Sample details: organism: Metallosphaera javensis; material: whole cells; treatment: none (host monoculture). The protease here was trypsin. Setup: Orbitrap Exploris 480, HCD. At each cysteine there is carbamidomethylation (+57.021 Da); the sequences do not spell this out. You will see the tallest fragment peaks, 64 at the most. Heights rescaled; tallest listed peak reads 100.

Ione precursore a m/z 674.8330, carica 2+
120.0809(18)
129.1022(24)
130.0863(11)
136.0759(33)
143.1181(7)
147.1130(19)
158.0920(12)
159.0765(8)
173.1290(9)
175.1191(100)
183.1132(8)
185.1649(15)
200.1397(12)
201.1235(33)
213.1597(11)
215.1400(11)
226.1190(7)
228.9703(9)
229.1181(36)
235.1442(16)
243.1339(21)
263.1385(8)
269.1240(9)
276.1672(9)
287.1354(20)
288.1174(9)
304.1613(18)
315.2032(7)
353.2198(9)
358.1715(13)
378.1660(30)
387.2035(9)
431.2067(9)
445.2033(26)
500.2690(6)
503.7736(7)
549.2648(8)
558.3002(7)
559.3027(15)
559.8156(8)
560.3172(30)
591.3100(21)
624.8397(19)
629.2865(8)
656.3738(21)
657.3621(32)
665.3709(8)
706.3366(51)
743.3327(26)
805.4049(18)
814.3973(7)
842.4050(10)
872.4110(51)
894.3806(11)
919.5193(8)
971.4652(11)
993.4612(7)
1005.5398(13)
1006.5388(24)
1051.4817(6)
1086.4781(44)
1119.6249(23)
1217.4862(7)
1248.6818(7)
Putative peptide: LELVETN[Deamidated]ASDTR
How sure: 95%
Other contenders: nothing close
Explained intensity: 15%
Bonds covered: 5 of 11
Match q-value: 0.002
Measured neutral mass: 1347.651 Da
Annotated peaks: 175.1191 is y1+; 243.1339 is b2+; 158.0920 is y1-NH3+; 215.1400 is a2+; 894.3806 is y8+; 276.1672 is y2+; 549.2648 is y5+